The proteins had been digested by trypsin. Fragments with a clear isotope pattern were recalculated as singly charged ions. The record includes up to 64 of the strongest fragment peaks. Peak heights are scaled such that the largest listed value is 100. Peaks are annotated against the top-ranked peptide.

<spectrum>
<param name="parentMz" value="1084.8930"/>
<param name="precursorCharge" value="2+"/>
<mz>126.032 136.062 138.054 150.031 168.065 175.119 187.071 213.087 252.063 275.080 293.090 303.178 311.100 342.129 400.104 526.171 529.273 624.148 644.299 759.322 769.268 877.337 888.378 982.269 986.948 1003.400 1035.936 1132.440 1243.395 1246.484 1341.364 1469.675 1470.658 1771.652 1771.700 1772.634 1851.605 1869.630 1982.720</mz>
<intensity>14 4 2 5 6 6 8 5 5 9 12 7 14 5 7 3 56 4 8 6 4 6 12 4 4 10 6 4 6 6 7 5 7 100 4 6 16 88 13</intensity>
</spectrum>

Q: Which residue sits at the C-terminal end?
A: Arginine (R)

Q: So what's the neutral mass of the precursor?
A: Multiplying (m/z − 1.00728) by 2 gives a neutral mass of 2167.771 Da.

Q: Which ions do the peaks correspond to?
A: y1 (175.119); y2 (303.178); y4 (529.273); y5 (644.299); y6 (759.322); y8 (1003.400); y9 (1132.440); y10 (1246.484); y15 (1869.630); y16 (1982.720); b2 (187.071); y15-98 (1771.652); y15-18 (1851.605); int(PD) (213.087); int(PDE) (342.129)

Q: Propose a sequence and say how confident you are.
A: DALPDES(+79.97)DNEDEDDPEQR - very high